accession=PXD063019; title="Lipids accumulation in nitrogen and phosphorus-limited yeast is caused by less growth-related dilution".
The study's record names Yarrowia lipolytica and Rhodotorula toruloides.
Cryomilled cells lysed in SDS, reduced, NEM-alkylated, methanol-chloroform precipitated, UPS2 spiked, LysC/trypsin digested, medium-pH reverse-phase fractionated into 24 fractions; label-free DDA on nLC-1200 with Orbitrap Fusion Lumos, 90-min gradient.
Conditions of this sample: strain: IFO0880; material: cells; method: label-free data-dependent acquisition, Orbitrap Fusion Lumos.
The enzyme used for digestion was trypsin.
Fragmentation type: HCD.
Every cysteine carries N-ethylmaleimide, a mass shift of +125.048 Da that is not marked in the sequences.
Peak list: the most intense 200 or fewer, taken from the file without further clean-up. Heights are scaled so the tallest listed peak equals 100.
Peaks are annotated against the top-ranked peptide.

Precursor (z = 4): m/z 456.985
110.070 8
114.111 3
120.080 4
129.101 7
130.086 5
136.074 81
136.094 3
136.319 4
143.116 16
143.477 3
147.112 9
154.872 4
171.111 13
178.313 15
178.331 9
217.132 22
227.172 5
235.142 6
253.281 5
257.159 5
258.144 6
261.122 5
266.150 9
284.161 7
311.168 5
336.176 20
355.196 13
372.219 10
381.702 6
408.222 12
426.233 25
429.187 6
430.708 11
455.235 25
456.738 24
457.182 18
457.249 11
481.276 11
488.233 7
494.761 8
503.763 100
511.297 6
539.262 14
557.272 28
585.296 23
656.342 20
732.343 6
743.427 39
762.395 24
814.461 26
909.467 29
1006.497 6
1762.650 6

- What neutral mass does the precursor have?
  M = (m/z − 1.00728) × 4 = 1823.911 Da.

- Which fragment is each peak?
  147.112  y1+ +K
511.297  y4+ +HVQ
762.395  y7+ +GGH
381.702  y7++
909.467  y8+ +F
455.235  y8++
503.763  y9++ +P
336.176  y9+++
585.296  y10++ +Y
284.161  b3+ +PSV
355.196  b4+ +A
426.233  b5+ +A
557.272  b6+ +M
656.342  b7+ +V
129.101  y1-H2O+
130.086  y1-NH3+
257.159  y2-H2O+
258.144  y2-NH3+
266.150  b3-H2O+
408.222  b5-H2O+
539.262  b6-H2O+
143.116  int VA-CO
171.111  int VA
261.122  int YP
110.070  imm H
120.080  imm F
136.074  imm Y

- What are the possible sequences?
  PSVAAMVYPFGGHHVQK 0.99